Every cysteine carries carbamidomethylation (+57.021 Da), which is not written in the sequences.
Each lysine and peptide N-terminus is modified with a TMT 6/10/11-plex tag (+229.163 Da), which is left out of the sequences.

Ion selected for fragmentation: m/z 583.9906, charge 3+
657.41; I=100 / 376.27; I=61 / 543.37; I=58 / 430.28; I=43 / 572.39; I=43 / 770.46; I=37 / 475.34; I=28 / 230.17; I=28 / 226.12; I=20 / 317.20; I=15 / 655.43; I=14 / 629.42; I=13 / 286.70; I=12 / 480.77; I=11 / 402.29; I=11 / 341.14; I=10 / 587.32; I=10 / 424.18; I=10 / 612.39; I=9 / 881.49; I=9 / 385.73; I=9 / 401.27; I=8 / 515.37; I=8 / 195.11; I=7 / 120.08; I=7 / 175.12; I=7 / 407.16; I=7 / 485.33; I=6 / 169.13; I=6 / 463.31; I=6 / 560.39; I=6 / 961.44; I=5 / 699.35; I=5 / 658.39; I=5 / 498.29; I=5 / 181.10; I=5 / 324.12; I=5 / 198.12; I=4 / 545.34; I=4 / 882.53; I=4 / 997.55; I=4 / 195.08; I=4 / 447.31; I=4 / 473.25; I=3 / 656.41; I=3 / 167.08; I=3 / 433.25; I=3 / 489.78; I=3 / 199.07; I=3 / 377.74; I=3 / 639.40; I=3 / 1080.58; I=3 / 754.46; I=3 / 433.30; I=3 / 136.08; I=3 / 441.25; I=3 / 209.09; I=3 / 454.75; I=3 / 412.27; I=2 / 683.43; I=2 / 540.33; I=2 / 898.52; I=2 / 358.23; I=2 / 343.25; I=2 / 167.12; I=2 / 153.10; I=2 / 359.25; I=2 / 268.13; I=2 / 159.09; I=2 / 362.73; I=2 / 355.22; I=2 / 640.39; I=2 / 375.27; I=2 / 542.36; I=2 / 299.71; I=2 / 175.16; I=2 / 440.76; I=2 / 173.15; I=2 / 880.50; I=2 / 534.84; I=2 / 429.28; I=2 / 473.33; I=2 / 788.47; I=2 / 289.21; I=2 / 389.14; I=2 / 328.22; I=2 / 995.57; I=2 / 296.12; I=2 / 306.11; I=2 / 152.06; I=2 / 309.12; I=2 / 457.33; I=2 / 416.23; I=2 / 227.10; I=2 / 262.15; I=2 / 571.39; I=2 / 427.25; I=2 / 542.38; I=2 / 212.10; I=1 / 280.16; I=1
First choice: SLLNPQDT[Phospho]PVK (prob. 0.99)
Elemental formula: C69[13C]8H131N16[15N]2O25P; Calculated mass: 1748.9479 Da; Precursor error: +1.2 ppm; Explained intensity: 69%; Bond coverage: 10 of 10; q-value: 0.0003
Fragment matches: y1 = 376.27, y2 = 475.34, y3 = 572.39, y3^2 = 286.70, b1 = 317.20, b2 = 430.28, b3 = 543.37, b4 = 657.41, b5 = 754.46, b6 = 882.53, b7 = 997.55, y1-NH3 = 359.25, y2-H2O = 457.33, y4-H3PO4 = 655.43, y4-H3PO4^2 = 328.22, y5-H3PO4 = 770.46, y5-H3PO4^2 = 385.73, y6-H3PO4 = 898.52, y7-H3PO4 = 995.57, y7-H3PO4^2 = 498.29, b2-H2O = 412.27, b4-H2O = 639.40, b4-NH3 = 640.39, b8-H3PO4 = 1080.58, a1 = 289.21, a2 = 402.29, a3 = 515.37, a4 = 629.42, internal-PQ-CO = 198.12, internal-NP = 212.10, internal-PQ = 226.12, internal-PQD = 341.14, cleaved tag = 230.17

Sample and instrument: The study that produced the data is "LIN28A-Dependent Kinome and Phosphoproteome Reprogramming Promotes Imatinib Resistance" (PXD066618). This one is from Homo sapiens. The study compares the proteome and phosphoproteome of the K562 chronic myeloid leukemia cell line with an imatinib-resistant derivative (ImR), cultured with or without imatinib, to find mediators of tyrosine kinase inhibitor resistance. Further TMT plexes compare ImR cells with LIN28A shRNA knockdown against scrambled control, and K562 cells overexpressing LIN28A against empty vector. Each run is a high-pH fraction of one multiplexed TMT-11plex pool, so conditions are mixed within each run. The sample: material: cells; medium: IMDM with GlutaMAX and 10% fetal bovine serum; extract: pSer/pThr phosphopeptides (Ti4+-IMAC). Digest: trypsin. Peptides were fragmented with HCD and the spectra were recorded on Q Exactive Plus.